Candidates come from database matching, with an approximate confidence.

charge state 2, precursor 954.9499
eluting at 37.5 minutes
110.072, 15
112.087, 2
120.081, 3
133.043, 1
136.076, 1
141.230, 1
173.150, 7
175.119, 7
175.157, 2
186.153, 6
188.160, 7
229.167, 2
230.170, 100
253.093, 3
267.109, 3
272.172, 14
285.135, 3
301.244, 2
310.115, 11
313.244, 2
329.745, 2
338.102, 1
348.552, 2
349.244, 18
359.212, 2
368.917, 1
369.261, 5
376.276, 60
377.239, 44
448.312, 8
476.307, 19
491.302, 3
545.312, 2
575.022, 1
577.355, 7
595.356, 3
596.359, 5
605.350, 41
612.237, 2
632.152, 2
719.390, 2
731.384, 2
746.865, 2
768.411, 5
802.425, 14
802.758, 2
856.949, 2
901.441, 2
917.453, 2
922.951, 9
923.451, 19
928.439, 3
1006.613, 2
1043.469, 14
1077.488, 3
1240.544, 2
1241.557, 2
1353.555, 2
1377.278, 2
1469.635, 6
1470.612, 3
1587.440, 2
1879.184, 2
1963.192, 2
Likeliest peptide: (tmt)-FVEYC(cam)DM(ox)NNDK(tmt) (prob. 0.99)
PTMs: a TMT 6/10/11-plex tag on the N-terminus, carbamidomethylation on C5, oxidation on M7 and a TMT 6/10/11-plex tag on K11
Precursor mass error: +2.8 ppm
Intensity explained: 73%
Cleavages seen: 9 of 10
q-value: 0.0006
Organism: Mus musculus
Matched peaks: 120.081: imm F, 133.043: imm C(cam), 136.076: imm Y, 230.170: whole tag, 349.244: a1, 376.276: y1, 377.239: b1, 448.312: a2, 476.307: b2, 491.302: y2, 577.355: a3, 605.350: b3, 719.390: y4, 768.411: b4, 802.425: y5-64, 917.453: y6-64, 922.951: precursor-64^2, 923.451: precursor-64^2+i, 928.439: b5, 1043.469: b6, 1077.488: y7-64, 1240.544: y8-64, 1241.557: y8-64+i

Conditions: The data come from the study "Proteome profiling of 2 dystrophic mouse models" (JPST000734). The sample originates from Mus musculus. Experimental condition: strain: C57BL/6 background; material: tibialis anterior muscle; health: mixed: healthy and Duchenne muscular dystrophy models; time: 80 weeks of age; multiplexed genotypes: wild type, mdx, mdx52 (3 mice each); fraction: IEF fraction 23. Digest: trypsin. How were the spectra acquired? On Q Exactive, using HCD.